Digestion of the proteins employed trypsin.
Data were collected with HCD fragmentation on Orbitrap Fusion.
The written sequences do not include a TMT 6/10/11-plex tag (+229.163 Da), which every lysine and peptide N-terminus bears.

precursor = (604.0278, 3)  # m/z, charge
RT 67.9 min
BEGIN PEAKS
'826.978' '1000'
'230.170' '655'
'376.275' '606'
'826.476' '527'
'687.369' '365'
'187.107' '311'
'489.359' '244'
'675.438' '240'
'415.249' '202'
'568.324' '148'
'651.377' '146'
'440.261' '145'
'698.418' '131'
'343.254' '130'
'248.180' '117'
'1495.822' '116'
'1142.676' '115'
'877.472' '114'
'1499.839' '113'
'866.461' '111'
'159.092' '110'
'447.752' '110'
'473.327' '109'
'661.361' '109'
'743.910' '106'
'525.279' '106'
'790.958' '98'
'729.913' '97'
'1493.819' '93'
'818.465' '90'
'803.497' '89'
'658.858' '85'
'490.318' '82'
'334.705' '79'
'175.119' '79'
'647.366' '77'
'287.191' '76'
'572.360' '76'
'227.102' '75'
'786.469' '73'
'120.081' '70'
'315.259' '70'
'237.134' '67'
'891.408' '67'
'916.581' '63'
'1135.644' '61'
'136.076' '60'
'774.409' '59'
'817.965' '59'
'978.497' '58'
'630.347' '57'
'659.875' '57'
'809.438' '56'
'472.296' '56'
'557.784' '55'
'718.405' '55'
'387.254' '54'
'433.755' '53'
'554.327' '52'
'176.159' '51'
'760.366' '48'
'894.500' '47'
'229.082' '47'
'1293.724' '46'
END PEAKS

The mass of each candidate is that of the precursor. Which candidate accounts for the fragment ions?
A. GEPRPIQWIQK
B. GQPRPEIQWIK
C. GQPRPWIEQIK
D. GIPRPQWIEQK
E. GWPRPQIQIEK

Chosen: B (GQPRPEIQWIK).

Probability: 0.99
Fragment assignments: cleaved tag 230.170, y1 376.275, y2 489.359, y3 675.438, b2 415.249, b8++ 568.324, b4-NH3 651.377, y9++ 698.418, y7 1142.676, b6-NH3 877.472, immonium W 159.092, b6++ 447.752, b9++ 661.361, y4 803.497, b4++ 334.705, b1 287.191, y4-NH3 786.469, y5 916.581, b8 1135.644, a2 387.254, b6 894.500